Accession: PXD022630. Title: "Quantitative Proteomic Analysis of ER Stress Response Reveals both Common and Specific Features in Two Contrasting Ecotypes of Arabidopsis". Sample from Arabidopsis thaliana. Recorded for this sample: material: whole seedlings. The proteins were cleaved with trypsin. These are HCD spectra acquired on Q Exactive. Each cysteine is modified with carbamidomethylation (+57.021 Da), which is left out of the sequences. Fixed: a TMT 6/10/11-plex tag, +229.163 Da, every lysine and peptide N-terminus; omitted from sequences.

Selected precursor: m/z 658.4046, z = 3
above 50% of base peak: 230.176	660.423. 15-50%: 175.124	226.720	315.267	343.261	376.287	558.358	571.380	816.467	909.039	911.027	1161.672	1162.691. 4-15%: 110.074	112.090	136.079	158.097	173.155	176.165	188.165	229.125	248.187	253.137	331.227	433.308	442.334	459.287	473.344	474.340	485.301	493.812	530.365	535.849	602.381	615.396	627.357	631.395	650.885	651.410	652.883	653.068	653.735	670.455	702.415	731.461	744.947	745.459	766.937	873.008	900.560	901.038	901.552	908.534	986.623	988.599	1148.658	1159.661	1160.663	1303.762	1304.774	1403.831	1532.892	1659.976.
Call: IVEVTSESGKPVNR [0.90]
Modified residues: only the fixed ones
Calculated mass: 1972.1359 Da
Explained intensity: 31%
Backbone bonds with an ion: 7 of 13
Identified fragments:
- imm R-NH3, 112.090
- y1-NH3, 158.097
- y1, 175.124
- cleaved tag, 230.176
- a1, 315.267
- b1, 343.261
- b2, 442.334
- y4, 485.301
- y7²⁺, 493.812
- b3, 571.380
- b4, 670.455
- b10²⁺, 744.947
- y7, 986.623
- y10, 1303.762